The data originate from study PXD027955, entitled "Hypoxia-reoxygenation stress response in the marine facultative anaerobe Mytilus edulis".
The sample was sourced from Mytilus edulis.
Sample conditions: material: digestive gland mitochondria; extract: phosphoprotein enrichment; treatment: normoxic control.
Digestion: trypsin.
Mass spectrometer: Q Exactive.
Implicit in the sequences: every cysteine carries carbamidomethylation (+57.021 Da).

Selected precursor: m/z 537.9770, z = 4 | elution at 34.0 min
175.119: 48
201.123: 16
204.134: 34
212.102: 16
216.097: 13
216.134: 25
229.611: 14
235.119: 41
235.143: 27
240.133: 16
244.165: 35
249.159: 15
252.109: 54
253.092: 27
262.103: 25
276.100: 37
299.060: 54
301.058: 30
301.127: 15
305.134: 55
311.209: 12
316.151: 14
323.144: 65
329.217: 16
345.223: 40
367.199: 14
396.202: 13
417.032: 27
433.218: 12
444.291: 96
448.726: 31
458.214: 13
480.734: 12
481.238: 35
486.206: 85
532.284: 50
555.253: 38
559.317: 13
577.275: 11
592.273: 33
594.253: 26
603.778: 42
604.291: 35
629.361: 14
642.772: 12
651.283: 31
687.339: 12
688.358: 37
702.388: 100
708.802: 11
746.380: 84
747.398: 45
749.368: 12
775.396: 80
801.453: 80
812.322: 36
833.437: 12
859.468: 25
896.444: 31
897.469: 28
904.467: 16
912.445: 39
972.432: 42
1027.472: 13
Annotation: 175.12 (y1) | 252.11 (b2) | 305.13 (b3-18) | 323.14 (b3) | 345.22 (y3) | 444.29 (y4) | 458.21 (a4) | 486.21 (b4) | 559.32 (y5) | 594.25 (y10^2+) | 642.77 (y11-17^2+) | 651.28 (y11^2+) | 688.36 (y6) | 775.40 (y7) | 912.45 (y8) | 1027.47 (y9)
Call: HNAYM(+15.99)TNNCDHSEDVGIR
How sure: 0.99
Theoretical neutral mass: 2147.8749 Da; Error: +1.9 ppm; Backbone bonds with an ion: 13 of 17; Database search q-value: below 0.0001; Protein's organism: Mytilus edulis; Order taken from the database: H1-N2, M5-N7, G16-I17